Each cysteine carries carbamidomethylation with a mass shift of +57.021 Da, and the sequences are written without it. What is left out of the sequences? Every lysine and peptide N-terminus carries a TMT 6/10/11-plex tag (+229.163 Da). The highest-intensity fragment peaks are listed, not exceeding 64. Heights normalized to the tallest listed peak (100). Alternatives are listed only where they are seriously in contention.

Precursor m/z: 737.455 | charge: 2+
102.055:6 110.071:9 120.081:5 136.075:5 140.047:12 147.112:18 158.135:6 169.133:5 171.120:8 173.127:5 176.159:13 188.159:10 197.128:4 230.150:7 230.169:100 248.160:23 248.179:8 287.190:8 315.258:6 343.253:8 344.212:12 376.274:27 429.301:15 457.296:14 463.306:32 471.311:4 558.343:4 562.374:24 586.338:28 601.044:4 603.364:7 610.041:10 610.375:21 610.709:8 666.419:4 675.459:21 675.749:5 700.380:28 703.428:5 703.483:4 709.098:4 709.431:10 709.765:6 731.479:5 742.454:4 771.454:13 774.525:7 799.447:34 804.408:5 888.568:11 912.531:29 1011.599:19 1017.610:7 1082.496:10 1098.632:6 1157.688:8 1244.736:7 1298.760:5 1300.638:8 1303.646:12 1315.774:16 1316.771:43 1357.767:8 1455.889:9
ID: GGIENVIVSK
Match probability: 0.99
Elemental formula: C60[13C]8H118N14[15N]2O19; Monoisotopic mass: 1472.8968 Da; Explained intensity: 54%; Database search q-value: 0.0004; Observed mass: 1472.895 Da; Order not fixed by the main ion series: none
Interpreted peaks:
102.055: Imm-E
230.169: tag ion
287.190: b1
344.212: b2
376.274: y1
429.301: a3
457.296: b3
463.306: y2
558.343: a4
562.374: y3
586.338: b4
675.459: y4
700.380: b5
771.454: a6
774.525: y5
799.447: b6
888.568: y6
912.531: b7
1011.599: b8
1017.610: y7
1098.632: b9

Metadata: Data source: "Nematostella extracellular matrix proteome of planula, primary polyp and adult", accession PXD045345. Organism of origin: Nematostella vectensis. The sample: material: decellularized mesoglea (extracellular matrix). Cleaved with trypsin. The mass spectrometer was Q Exactive.